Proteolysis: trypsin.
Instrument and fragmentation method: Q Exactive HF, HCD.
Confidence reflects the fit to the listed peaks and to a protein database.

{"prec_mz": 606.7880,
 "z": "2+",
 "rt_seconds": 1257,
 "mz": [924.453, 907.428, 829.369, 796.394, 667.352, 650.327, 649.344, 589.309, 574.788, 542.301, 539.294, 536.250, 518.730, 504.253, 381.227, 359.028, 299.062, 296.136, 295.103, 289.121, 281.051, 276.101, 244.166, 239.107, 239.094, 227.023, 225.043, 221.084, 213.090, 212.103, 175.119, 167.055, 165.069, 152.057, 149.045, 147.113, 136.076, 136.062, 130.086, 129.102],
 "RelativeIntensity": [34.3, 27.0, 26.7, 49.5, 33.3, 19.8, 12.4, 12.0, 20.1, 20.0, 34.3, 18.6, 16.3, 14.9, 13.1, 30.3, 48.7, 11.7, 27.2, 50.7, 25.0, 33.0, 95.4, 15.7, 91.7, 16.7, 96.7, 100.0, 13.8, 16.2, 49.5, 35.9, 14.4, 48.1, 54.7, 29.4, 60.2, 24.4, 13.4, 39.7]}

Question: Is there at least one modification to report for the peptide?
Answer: Yes, list acetylation on the N-terminus and oxidation on M2.

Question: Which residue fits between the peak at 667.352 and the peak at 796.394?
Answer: Gap of 129.042 observed, consistent with residue mass 129.043 for glutamate (E).

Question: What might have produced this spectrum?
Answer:
- (+42.01)-VM(+15.99)QEQGTHPK - probable, 85%

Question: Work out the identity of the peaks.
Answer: y1-H2O = 129.102; y1-NH3 = 130.086; y1 = 147.113; y2 = 244.166; b2 = 289.121; GTH internal = 296.136; y3 = 381.227; y9^2+ = 536.250; y5 = 539.294; prec-CH4SO^2+ = 574.788; y6-H2O = 649.344; y6-NH3 = 650.327; y6 = 667.352; y7 = 796.394; y8-NH3 = 907.428; y8 = 924.453

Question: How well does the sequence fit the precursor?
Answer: Calc. m/z 606.7875, error +0.8 ppm.

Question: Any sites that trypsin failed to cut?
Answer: No missed sites.